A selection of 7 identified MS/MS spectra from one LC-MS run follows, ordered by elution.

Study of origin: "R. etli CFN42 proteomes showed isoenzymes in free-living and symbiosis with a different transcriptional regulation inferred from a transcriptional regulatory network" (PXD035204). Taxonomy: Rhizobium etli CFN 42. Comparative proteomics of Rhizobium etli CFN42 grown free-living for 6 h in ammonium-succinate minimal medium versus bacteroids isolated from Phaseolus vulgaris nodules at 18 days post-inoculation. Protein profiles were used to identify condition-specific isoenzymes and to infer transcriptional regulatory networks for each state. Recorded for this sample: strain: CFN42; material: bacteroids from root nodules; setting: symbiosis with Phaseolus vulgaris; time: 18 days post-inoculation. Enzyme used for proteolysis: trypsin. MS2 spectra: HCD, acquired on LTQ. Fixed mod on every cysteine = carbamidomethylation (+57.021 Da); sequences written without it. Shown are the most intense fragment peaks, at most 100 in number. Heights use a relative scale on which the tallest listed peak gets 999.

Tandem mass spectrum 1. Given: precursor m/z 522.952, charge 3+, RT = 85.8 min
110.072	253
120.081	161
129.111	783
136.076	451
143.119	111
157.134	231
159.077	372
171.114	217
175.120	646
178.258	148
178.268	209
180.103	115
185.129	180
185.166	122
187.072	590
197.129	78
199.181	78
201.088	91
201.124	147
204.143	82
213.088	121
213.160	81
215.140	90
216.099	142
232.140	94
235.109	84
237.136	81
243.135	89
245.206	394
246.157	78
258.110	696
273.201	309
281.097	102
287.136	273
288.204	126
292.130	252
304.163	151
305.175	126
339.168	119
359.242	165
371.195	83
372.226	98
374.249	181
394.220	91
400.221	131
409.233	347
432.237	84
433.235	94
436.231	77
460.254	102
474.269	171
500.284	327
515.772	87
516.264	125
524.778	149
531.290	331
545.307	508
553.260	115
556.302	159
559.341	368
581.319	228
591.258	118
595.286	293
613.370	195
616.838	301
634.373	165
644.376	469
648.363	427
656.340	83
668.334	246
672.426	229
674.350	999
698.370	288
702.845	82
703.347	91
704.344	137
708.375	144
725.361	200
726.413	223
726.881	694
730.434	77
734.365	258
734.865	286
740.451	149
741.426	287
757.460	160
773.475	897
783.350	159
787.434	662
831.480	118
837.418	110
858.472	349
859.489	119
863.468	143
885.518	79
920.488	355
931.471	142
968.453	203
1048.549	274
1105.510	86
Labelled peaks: 726.881 [y13^2+], 175.120 [y1], 136.076 [imm(Y)], 920.488 [y8], 409.233 [y3], 500.284 [b5-H2O], 616.838 [y11^2+], 698.370 [y12^2+], 1048.549 [y9], 110.072 [imm(H)], 292.130 [internal GYA], 581.319 [y10^2+], 726.413 [y6], 171.114 [b2], 120.081 [imm(F)], 556.302 [y4], 524.778 [y9^2+], 863.468 [y7], 516.264 [y9-NH3^2+], 143.119 [a2], 432.237 [y7^2+], 436.231 [internal IQGH]
Candidate: IGYAIQGHGLFPHR isolated at M+1
Probability: 99%
Modifications: none; Formula: C73H108N22O17; Share of listed intensity explained: 26%

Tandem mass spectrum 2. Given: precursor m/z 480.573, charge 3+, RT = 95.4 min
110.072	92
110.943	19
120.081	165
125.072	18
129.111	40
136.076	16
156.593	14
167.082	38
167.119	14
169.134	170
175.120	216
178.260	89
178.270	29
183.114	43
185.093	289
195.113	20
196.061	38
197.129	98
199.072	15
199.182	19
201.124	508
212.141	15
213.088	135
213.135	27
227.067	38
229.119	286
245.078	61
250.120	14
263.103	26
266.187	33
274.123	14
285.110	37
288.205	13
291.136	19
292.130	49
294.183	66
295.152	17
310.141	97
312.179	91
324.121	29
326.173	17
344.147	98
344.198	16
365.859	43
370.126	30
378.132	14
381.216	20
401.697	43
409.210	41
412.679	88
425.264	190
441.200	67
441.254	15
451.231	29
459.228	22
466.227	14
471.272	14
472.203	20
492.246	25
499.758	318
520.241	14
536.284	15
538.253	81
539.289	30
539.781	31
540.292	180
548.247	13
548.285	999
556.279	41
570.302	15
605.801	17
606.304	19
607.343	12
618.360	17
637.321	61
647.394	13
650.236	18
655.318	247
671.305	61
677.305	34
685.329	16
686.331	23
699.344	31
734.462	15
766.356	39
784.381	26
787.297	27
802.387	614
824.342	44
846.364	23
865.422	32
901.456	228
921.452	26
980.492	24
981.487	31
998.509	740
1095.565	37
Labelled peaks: 548.285 [y9^2+], 998.509 [y8], 802.387 [y6], 201.124 [a2], 499.758 [y8^2+], 185.093 [internal DP-CO], 229.119 [b2], 655.318 [y5], 901.456 [y7], 175.120 [y1], 425.264 [y3], 540.292 [y4], 169.134 [internal PV-CO], 120.081 [imm(F)], 213.088 [internal DP], 344.147 [b3], 197.129 [internal PV], 310.141 [internal DPP], 110.072 [imm(H)], 312.179 [y2], 538.253 [b5], 441.200 [b4], 294.183 [internal PPV], 671.305 [internal PPVFDD], 245.078 [internal ED], 637.321 [b6], 401.697 [y6^2+], 365.859 [y9^3+], 556.279 [internal PPVFD], 409.210 [internal DPPV], 227.067 [internal ED-H2O], 1095.565 [y9], 981.487 [y8-NH3], 451.231 [y7^2+], 213.135 [y3^2+], 263.103 [internal FD], 980.492 [y8-H2O], 459.228 [internal PVFD], 195.113 [internal PP], 606.304 [y10^2+ M+1], 605.801 [y10^2+], 295.152 [y2-NH3], 344.198 [internal PVF], 441.254 [internal PPVF], 167.119 [internal PP-CO], 520.241 [b5-H2O], 156.593 [y2^2+], 378.132 [internal FDD]
Candidate: VEDPPVFDDLHR isolated at M+1
Probability: 99%
Modifications: none; Formula: C64H95N17O21; Share of listed intensity explained: 84%

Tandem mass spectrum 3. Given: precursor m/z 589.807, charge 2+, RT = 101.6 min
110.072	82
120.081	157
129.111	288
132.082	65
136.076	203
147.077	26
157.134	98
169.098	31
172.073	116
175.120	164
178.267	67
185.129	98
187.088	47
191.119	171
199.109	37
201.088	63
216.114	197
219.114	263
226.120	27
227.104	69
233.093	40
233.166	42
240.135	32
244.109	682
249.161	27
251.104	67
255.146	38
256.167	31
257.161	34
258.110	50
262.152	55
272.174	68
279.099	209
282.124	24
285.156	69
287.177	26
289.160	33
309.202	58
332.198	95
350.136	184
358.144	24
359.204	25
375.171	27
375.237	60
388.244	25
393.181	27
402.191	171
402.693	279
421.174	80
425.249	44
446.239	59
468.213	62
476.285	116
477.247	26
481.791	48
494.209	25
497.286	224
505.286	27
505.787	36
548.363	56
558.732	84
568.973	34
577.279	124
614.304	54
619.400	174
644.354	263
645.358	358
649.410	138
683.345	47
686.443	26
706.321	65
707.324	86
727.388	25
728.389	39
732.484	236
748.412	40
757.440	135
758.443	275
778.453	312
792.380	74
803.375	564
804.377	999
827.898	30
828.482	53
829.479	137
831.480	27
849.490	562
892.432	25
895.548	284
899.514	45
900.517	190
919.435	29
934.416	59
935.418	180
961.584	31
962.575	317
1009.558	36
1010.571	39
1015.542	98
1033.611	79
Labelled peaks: 645.358 [y5 M+1], 758.443 [y6 M+1], 644.354 [y5], 497.286 [y4], 279.099 [b2], 136.076 [imm(Y)], 900.517 [y8 M+1], 350.136 [b3], 175.120 [y1], 120.081 [imm(F)], 829.479 [y7 M+1], 757.440 [y6], 421.174 [b4], 272.174 [y2], 251.104 [a2], 828.482 [y7], 899.514 [y8], 255.146 [y2-NH3], 393.181 [a4]
Candidate: YDAAIFPQPR isolated at M+1
Probability: 99%
Modifications: none; Formula: C55H80N14O15; Share of listed intensity explained: 24%

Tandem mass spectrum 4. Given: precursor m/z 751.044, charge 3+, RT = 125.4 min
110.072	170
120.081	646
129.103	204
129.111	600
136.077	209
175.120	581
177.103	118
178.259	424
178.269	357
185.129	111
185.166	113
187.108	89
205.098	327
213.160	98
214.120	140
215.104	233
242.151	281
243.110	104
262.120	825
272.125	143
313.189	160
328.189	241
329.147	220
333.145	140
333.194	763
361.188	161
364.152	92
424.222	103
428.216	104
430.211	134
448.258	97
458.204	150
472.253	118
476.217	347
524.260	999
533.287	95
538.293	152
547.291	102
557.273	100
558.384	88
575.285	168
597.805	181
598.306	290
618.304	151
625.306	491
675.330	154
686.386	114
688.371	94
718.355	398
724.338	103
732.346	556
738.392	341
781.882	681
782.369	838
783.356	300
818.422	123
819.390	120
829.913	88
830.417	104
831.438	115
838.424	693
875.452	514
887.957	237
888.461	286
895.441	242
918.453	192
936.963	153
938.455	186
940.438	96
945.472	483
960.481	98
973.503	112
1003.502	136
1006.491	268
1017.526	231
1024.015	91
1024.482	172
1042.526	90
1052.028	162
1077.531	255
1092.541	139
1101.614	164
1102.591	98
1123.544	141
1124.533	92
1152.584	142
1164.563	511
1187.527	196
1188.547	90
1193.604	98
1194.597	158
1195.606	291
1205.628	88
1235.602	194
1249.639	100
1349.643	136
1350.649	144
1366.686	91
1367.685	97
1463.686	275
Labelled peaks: 524.260 [y4], 262.120 [b3], 333.194 [a4], 838.424 [y15^2+], 781.882 [y14^2+], 120.081 [imm(F)], 175.120 [y1], 732.346 [y13^2+], 875.452 [y7], 1164.563 [y10], 625.306 [y5], 945.472 [y17^2+], 476.217 [b5], 738.392 [y6], 205.098 [b2], 888.461 [y16^2+ M+1], 1463.686 [y13], 1006.491 [y8], 1077.531 [y9], 328.189 [internal DVL], 887.957 [y16^2+], 215.104 [internal VD], 329.147 [internal GGVD], 1235.602 [y11], 110.072 [imm(H)], 575.285 [b6], 1052.028 [y20^2+], 361.188 [b4], 675.330 [y12^2+], 936.963 [y17-NH3^2+], 618.304 [y11^2+], 458.204 [b5-H2O], 1350.649 [y12 M+1], 272.125 [internal GVD], 214.120 [internal VN], 1349.643 [y12], 177.103 [a2], 185.166 [internal VL-CO], 830.417 [y15-NH3^2+ M+1], 547.291 [a6], 557.273 [b6-H2O], 213.160 [internal VL], 688.371 [b7], 187.108 [internal VD-CO], 829.913 [y15-NH3^2+]
Candidate: FGGVDVLVNNASAMHLTPHDR isolated at M+1
Probability: 99%
Modifications: none; Formula: C97H152N30O30S; Share of listed intensity explained: 58%

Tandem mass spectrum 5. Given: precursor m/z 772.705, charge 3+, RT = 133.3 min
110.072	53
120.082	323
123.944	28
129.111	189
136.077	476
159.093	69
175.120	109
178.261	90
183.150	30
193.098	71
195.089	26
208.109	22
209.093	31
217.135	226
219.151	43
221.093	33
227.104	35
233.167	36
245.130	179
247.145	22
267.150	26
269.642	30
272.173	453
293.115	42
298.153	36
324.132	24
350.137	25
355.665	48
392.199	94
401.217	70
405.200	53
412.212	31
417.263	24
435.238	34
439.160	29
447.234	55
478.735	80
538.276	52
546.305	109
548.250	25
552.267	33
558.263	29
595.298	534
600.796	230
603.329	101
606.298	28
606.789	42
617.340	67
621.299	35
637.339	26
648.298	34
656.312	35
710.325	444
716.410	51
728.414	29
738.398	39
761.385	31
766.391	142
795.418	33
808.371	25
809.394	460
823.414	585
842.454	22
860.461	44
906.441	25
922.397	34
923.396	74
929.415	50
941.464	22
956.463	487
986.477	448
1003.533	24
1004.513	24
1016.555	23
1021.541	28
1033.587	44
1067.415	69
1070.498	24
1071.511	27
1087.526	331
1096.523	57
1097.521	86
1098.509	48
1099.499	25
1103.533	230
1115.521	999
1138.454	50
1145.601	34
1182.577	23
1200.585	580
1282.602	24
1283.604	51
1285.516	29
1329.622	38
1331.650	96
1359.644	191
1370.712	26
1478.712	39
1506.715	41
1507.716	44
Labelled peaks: 1115.521 [b9], 823.414 [b7], 1200.585 [y10], 595.298 [y5], 956.463 [y8], 136.077 [imm(Y)], 809.394 [y7], 272.173 [y2], 986.477 [b8], 710.325 [y6], 1087.526 [a9], 120.082 [imm(F)], 600.796 [y10^2+], 1103.533 [y9], 217.135 [internal PF-CO], 1359.644 [b11], 245.130 [internal PF], 766.391 [b6], 546.305 [b4], 175.120 [y1], 603.329 [b5], 1331.650 [a11], 392.199 [internal PFF], 478.735 [y8^2+], 193.098 [internal GY-CO], 401.217 [y3], 405.200 [y7^2+], 110.072 [imm(H)], 538.276 [y4], 355.665 [y6^2+], 1507.716 [b12 M+1], 219.151 [internal FV-CO], 293.115 [internal YE], 606.789 [b10^2+], 1506.715 [b12], 738.398 [a6], 1478.712 [a12], 1329.622 [y11], 298.153 [y5^2+], 656.312 [y11-H2O^2+], 227.104 [internal EP], 552.267 [y9^2+], 221.093 [internal GY], 795.418 [a7], 209.093 [internal EP-H2O], 412.212 [b7^2+], 269.642 [y4^2+], 439.160 [internal DGHE], 558.263 [b9^2+], 606.298 [internal PFFVD], 195.089 [internal GH], 350.137 [internal EGY], 417.263 [b3], 324.132 [internal GHE], 1182.577 [y10-H2O], 247.145 [internal FV]
Candidate: RLFEGYGYEPFFVDGHEPR isolated at M+1
Probability: 99%
Modifications: none; Formula: C109H147N27O30; Share of listed intensity explained: 83%

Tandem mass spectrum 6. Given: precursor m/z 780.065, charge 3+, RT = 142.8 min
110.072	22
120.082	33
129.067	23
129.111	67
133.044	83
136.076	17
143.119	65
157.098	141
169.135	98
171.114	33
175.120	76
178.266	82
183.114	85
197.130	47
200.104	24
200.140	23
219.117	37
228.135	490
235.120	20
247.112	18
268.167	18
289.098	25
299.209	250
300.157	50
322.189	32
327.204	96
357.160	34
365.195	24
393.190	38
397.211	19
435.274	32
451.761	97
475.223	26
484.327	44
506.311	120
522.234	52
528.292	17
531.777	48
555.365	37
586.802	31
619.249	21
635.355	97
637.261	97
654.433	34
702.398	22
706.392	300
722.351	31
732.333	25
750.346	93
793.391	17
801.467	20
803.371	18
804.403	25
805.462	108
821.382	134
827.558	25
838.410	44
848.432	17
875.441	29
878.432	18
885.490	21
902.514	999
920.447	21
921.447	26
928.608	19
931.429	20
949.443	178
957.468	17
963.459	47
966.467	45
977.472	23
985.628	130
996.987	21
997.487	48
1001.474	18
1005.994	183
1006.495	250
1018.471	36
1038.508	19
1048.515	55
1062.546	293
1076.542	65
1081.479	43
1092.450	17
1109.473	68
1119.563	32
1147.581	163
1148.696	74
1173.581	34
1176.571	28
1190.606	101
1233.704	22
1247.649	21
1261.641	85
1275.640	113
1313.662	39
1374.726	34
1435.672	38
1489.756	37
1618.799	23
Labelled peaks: 902.514 [y8], 228.135 [b3], 706.392 [y6], 1062.546 [y9], 299.209 [a4], 1006.495 [y18^2+ M+1], 1005.994 [y18^2+], 1147.581 [b12], 157.098 [b2], 506.311 [y4], 1275.640 [b13], 805.462 [y7], 1190.606 [y10], 169.135 [internal VP-CO], 451.761 [y8^2+], 637.261 [internal PTGHED], 635.355 [y5], 327.204 [b4], 1261.641 [y11], 133.044 [imm(C(cam))], 175.120 [y1], 143.119 [internal AV-CO], 1076.542 [b11], 522.234 [internal PTGHE], 300.157 [internal DLA], 531.777 [y9^2+], 997.487 [y18-NH3^2+], 963.459 [b10], 197.130 [internal VP], 393.190 [internal PTGH], 1435.672 [b14], 1489.756 [y13], 1374.726 [y12], 1173.581 [y10-NH3], 357.160 [internal CPV], 120.082 [imm(F)], 171.114 [internal AV], 1119.563 [y21^2+], 435.274 [y3], 322.189 [y2], 586.802 [y10-H2O^2+], 289.098 [internal QC], 200.104 [internal AQ], 1618.799 [y14], 200.140 [a3], 129.067 [internal GA], 110.072 [imm(H)], 1247.649 [a13], 885.490 [y8-NH3], 996.987 [y18-H2O^2+], 397.211 [internal PVAE], 878.432 [y15^2+], 268.167 [internal AVP], 957.468 [y17^2+], 848.432 [b9]
Candidate: VGAVPTGHEDLAQCPVAEALFR isolated at M+1
Probability: 99%
Modifications: only the fixed ones; Formula: C102H161N29O32S; Share of listed intensity explained: 74%

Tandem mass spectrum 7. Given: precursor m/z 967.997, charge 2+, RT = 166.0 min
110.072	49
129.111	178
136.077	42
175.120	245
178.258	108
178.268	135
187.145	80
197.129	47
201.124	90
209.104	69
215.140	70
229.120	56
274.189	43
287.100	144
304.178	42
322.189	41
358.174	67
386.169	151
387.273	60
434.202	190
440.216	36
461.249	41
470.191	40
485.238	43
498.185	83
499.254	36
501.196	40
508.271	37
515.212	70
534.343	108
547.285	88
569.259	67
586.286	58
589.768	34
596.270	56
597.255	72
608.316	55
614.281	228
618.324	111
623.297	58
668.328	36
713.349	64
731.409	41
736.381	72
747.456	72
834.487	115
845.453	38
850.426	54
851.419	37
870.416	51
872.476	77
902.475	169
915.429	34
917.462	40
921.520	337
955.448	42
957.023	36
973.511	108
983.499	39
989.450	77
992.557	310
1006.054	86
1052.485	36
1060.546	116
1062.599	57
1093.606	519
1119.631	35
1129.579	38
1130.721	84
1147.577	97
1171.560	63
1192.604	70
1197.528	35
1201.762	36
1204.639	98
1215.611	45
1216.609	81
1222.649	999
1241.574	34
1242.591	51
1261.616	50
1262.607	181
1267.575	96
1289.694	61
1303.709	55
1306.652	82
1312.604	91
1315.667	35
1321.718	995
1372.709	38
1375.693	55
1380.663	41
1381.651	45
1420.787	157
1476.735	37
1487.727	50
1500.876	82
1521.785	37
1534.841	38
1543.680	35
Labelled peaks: 1222.649 [y11], 1321.718 [y12], 1093.606 [y10], 921.520 [y8], 992.557 [y9], 175.120 [y1], 614.281 [b6], 1420.787 [y13], 386.169 [internal N[+0.9840]GNV], 287.100 [internal N[+0.9840]GN], 834.487 [y7], 534.343 [y4], 1204.639 [y11-H2O], 201.124 [a2], 498.185 [b5-NH3], 747.456 [y6], 597.255 [b6-NH3], 515.212 [b5], 713.349 [b7], 387.273 [y3], 586.286 [a6], 229.120 [b2], 596.270 [b6-H2O], 1303.709 [y12-H2O], 274.189 [y2], 1534.841 [y14]
Candidate: DLN[+0.9840]GNVVETASSNVFLVR
Probability: 98%
Modifications: deamidation on N3; Formula: C83H135N23O30; Share of listed intensity explained: 52%